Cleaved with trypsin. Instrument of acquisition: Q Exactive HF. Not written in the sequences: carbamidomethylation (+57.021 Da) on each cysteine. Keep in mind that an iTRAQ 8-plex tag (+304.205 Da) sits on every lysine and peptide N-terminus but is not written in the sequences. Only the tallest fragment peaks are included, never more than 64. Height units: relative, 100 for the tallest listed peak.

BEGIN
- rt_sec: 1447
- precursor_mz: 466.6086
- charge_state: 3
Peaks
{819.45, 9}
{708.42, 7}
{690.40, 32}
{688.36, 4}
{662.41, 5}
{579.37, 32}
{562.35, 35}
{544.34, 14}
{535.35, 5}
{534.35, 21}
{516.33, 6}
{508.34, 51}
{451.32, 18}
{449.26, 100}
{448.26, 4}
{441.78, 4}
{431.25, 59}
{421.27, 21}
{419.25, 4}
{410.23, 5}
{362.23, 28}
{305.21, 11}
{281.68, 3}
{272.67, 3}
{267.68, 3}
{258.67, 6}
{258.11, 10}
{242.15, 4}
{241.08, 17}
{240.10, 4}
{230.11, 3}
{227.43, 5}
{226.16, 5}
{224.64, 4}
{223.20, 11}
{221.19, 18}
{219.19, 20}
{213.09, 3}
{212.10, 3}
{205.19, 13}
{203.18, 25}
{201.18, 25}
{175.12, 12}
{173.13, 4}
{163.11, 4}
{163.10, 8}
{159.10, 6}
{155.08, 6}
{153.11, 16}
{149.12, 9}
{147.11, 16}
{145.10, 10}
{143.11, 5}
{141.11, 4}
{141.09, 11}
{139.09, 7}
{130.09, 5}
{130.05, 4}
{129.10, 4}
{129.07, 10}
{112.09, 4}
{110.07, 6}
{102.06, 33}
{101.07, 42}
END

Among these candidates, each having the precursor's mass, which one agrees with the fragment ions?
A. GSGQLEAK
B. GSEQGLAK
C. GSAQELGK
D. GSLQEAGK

D

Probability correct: 0.99
Peak labels: imm Q 101.07, imm E 102.06, int. AG 129.07, y1^2+ 226.16, int. LQ 242.15, y3-NH3^2+ 281.68, cleaved tag 305.21, b1 362.23, y5-NH3^2+ 410.23, a2 421.27, b2-H2O 431.25, b2 449.26, y1 451.32, y2 508.34, a3 534.35, b3-H2O 544.34, b3 562.35, y3 579.37, a4 662.41, b4 690.40, y4 708.42, b5 819.45